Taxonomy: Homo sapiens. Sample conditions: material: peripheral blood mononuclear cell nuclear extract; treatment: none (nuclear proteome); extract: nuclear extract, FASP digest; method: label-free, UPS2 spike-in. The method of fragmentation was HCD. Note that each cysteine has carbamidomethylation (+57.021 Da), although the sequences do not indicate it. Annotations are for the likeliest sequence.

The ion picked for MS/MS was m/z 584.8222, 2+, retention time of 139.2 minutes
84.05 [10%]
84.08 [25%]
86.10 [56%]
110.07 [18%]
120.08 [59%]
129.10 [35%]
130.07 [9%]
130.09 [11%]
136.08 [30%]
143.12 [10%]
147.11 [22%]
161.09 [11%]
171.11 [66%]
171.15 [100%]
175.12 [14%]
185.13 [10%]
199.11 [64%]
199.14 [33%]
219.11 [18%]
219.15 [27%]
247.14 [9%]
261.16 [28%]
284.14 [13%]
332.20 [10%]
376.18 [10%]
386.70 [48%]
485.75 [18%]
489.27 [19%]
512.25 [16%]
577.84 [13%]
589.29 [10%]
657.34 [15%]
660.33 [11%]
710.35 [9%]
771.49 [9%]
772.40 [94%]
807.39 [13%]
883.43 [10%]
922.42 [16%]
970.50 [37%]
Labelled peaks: 171.15 a2; 772.40 y6; 171.11 int. PT-28; 199.11 int. PT; 86.10 imm(L/I); 386.70 y6^2; 970.50 y8; 129.10 y1-18; 199.14 b2; 261.16 y2; 84.08 imm(K-17); 147.11 y1; 489.27 y4; 485.75 y8^2; 512.25 int. PWLD; 284.14 int. PW; 130.09 y1-17; 376.18 y3; 710.35 int. PTPWLD
Suggested sequence: VVPTPWLDNK (0.99)
PTMs: none; Mass error: +0.9 ppm; Matched intensity: 68%; Backbone bonds with an ion: 6 of 9; Protein's organism: Homo sapiens; Order taken from the database: P3-T4, P5-W6